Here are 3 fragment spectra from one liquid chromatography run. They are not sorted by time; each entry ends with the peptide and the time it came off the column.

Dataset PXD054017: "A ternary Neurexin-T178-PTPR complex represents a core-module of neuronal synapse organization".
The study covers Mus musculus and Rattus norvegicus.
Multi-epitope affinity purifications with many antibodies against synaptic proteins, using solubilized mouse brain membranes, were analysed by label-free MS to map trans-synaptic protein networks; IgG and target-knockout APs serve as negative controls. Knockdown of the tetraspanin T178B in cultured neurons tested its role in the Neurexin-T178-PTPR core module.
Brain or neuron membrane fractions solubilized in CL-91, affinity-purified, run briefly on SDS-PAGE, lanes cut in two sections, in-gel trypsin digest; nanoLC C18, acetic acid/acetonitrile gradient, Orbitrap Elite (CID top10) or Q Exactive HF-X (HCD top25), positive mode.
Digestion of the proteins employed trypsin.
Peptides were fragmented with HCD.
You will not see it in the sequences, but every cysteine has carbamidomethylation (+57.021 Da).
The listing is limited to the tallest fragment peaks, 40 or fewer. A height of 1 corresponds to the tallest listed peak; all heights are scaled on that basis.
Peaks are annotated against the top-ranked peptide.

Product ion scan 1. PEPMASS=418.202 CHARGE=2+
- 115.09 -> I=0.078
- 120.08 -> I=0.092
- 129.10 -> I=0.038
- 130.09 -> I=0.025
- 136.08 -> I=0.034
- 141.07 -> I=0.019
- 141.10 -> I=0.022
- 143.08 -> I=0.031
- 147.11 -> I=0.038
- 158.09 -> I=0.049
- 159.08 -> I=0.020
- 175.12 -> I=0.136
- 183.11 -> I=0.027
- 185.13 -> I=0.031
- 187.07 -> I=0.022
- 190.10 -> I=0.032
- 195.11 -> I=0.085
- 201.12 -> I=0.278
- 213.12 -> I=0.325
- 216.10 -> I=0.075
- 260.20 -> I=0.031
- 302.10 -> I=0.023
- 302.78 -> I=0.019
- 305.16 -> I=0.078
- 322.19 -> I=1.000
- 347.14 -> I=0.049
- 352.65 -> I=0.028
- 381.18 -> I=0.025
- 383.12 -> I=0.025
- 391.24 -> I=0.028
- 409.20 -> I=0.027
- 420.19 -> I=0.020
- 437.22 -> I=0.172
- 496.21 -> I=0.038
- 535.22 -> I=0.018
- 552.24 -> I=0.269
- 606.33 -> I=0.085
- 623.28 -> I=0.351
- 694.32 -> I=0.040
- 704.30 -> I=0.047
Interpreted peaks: 175.12 (y1 +R), 322.19 (y2 +F), 437.22 (y3 +D), 552.24 (y4 +D), 623.28 (y5 +A), 694.32 (y6 +A), 213.12 (b2 +[Formyl]-LA), 158.09 (y1-NH3), 305.16 (y2-NH3), 420.19 (y3-NH3), 535.22 (y4-NH3), 195.11 (b2-H2O), 381.18 (b4-H2O), 496.21 (b5-H2O), 185.13 (a2), 409.20 (precursor-H2O²⁺), 115.09 (internal AA-CO), 143.08 (internal AA), 159.08 (internal AD-CO), 187.07 (internal AD), 302.10 (internal ADD), 120.08 (immonium F)
First choice: [Formyl]-LAADDFR
P(correct): 85%
Recorded at 49.9 min

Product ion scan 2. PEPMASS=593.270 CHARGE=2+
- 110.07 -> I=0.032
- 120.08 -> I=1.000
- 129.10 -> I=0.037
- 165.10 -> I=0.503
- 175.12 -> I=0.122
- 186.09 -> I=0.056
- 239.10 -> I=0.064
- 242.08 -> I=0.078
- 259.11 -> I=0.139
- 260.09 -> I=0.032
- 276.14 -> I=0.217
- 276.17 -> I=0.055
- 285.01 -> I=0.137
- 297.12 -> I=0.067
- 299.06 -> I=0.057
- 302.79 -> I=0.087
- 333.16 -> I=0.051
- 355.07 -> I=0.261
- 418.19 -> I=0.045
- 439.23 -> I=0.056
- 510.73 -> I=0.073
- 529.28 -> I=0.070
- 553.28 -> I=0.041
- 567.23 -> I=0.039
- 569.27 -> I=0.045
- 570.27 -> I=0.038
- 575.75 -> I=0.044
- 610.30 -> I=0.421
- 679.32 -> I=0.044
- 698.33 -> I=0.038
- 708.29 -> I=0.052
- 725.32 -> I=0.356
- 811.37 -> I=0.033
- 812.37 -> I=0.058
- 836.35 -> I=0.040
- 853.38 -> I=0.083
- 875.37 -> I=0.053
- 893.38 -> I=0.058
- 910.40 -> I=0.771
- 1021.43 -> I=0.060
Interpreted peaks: 175.12 (y1 +R), 276.17 (y2 +T), 439.23 (y3 +Y), 553.28 (y4 +N), 610.30 (y5 +G), 725.32 (y6 +N[Deamidated]), 853.38 (y7 +Q), 910.40 (y8 +G), 276.14 (b2 +FQ), 333.16 (b3 +G), 708.29 (y6-NH3), 836.35 (y7-NH3), 418.19 (y7-H2O²⁺), 893.38 (y8-NH3), 1021.43 (y9-NH3), 510.73 (y9-H2O²⁺), 259.11 (b2-NH3), 186.09 (internal QG), 120.08 (immonium F)
First choice: FQGQN[Deamidated]GNYTR
P(correct): 99%
Recorded at 23.6 min

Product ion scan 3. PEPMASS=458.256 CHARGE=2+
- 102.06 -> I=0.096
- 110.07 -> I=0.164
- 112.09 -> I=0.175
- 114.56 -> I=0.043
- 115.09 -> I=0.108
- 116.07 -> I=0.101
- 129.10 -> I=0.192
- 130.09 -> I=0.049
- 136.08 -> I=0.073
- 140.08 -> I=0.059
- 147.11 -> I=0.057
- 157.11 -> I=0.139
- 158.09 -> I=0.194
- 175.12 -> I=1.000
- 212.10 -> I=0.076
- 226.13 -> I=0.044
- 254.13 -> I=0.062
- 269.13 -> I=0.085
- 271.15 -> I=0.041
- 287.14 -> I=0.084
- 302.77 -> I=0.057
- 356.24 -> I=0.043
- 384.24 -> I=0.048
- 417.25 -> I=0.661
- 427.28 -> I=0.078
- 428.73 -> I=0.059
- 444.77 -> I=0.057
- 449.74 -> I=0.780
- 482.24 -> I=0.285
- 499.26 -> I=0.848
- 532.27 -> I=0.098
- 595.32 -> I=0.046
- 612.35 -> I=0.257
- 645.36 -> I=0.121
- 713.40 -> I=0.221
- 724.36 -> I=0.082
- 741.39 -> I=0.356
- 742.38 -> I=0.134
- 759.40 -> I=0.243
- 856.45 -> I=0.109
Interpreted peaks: 175.12 (y1 +R), 417.25 (y3 +IE), 532.27 (y4 +D), 645.36 (y5 +L), 759.40 (y6 +N), 271.15 (b2 +RN), 384.24 (b3 +L), 499.26 (b4 +D), 612.35 (b5 +I), 741.39 (b6 +E), 157.11 (y1-H2O), 158.09 (y1-NH3), 287.14 (y2-NH3), 742.38 (y6-NH3), 254.13 (b2-NH3), 482.24 (b4-NH3), 595.32 (b5-NH3), 724.36 (b6-NH3), 356.24 (a3), 713.40 (a6), 449.74 (precursor-NH3²⁺), 102.06 (immonium E), 112.09 (immonium R-NH3)
First choice: RNLDIER
P(correct): 99%
Recorded at 23.6 min